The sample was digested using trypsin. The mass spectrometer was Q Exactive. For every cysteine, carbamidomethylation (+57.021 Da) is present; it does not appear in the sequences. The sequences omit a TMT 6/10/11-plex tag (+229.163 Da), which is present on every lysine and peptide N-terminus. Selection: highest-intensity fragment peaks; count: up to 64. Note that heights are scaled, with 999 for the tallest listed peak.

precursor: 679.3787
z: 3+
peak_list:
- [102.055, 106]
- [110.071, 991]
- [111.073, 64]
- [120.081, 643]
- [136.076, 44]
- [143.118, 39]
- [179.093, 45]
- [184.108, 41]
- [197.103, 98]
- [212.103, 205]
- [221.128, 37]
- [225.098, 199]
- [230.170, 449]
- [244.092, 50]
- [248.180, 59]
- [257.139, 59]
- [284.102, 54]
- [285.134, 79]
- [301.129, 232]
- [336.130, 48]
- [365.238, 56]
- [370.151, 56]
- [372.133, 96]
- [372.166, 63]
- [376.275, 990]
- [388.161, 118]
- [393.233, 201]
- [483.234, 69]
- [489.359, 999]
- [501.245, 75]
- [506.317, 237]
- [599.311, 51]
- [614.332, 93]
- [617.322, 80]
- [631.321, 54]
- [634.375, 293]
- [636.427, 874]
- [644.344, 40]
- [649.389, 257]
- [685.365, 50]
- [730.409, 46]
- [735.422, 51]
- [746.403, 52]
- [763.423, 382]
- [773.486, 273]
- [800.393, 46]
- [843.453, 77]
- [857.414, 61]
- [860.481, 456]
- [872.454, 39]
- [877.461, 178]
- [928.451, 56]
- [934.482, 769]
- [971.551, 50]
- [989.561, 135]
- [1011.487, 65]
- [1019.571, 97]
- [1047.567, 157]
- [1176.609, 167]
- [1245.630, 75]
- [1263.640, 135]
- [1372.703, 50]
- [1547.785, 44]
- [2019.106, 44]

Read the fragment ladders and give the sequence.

The precursor m/z of 679.3787 at charge 3+ translates to a neutral mass of 2035.114 Da.

y series, reading in from the C-terminus, initial value water plus a proton (19.018):
y1 376.275: +357.257 = K(+229.16)
y2 489.359: +113.084 = L/I
y3 636.427: +147.068 = F
y4 773.486: +137.059 = H
y6 989.561: +216.075 = a gap that may be D + T, or E + S (this step gives no order)
Interval from the last y ion to the full peptide (MH+): 1046.56 = an unresolved gap

From a start of one proton (1.007), the b ions read from the N-terminal end:
b1 393.233: +392.226 = Y with the terminal +229.16
b2 506.317: +113.084 = L/I
b3 634.375: +128.058 = Q
b4 763.423: +129.048 = E
b5 877.461: +114.038 = N
b6 934.482: +57.021 = G
b7 1047.567: +113.085 = L/I
b8 1176.609: +129.042 = E
b9 1263.640: +87.031 = S

We match the spectrum to YLQENGIESHFIK, calculated mass 2035.114 Da. The steps do not tell L from I, so the letters chosen there are not shown by the ladders.

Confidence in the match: firm, 99%
Assigned peaks: 102.055 (imm E) | 110.071 (imm H) | 111.073 (imm H 13C) | 120.081 (imm F) | 136.076 (imm Y) | 197.103 (int. SH-28) | 225.098 (int. SH) | 230.170 (tag ion) | 244.092 (int. EN) | 257.139 (int. HF-28) | 285.134 (int. HF) | 365.238 (a1) | 372.166 (int. SHF) | 376.275 (y1) | 393.233 (b1) | 489.359 (y2) | 506.317 (b2) | 634.375 (b3) | 636.427 (y3) | 735.422 (a4) | 763.423 (b4) | 773.486 (y4) | 877.461 (b5) | 934.482 (b6) | 971.551 (y6-18) | 989.561 (y6) | 1019.571 (a7) | 1047.567 (b7) | 1176.609 (b8) | 1245.630 (b9-18) | 1263.640 (b9)